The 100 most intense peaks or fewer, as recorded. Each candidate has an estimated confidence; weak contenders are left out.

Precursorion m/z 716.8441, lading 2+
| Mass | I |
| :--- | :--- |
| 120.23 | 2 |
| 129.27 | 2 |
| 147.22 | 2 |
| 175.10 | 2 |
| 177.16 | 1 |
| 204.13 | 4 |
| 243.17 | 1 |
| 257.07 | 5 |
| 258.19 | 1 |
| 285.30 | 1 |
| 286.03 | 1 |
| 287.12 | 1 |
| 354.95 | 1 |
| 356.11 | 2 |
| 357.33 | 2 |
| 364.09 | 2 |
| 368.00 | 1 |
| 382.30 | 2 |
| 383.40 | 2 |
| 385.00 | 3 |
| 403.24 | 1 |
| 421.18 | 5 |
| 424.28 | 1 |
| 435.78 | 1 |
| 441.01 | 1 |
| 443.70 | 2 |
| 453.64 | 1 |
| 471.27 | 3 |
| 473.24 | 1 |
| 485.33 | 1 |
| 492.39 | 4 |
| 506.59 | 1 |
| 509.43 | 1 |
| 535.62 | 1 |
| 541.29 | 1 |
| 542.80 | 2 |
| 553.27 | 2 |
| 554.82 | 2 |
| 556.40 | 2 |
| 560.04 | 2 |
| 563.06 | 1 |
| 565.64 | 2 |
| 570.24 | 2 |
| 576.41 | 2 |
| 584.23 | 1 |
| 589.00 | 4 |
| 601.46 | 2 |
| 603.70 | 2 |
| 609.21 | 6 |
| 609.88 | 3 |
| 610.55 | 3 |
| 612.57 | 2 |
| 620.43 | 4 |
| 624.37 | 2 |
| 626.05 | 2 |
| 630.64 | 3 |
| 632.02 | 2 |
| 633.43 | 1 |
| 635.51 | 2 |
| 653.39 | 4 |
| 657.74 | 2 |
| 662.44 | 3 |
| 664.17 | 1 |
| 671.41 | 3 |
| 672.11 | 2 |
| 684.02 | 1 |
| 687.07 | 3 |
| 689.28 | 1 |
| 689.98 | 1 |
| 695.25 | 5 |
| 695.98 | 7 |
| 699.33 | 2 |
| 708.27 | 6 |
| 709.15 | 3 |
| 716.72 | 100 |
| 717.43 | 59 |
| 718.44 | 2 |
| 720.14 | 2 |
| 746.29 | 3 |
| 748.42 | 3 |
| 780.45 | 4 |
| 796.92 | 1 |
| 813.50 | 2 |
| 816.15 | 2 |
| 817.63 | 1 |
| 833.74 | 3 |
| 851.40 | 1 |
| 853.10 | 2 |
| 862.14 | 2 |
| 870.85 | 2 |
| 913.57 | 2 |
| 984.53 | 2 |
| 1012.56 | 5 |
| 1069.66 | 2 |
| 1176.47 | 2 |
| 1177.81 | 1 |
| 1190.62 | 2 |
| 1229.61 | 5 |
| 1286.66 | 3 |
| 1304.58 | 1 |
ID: [Carbamyl]-GRPSLVC[Carbamidomethyl]GAAGC[Carbamidomethyl]GK
Confidence: likely
Not ruled out: n/a
Precursor neutral mass: 1431.674 Da
Fragment annotation: 147.22 (y(1)), 204.13 (y(2)), 257.07 (b(2)), 364.09 (y(3)), 403.24 (y(4)-H2O), 421.18 (y(4)), 424.28 (b(4)-NH3), 492.39 (y(5)), 589.00 (y(12)^2+), 620.43 (y(7)), 635.51 (b(6)-H2O), 653.39 (b(6)), 708.27 (precursor-H2O^2+), 780.45 (y(8)), 813.50 (b(7)), 1012.56 (b(10)), 1069.66 (b(11)), 1176.47 (y(12)), 1229.61 (b(12)), 1286.66 (b(13))

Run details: The sample was taken from Methylorubrum extorquens PA1. Digestion enzyme: trypsin. The instrument was Orbitrap Fusion, and the fragmentation method was HCD. MS2 resolution: low (0.5 m/z tolerance).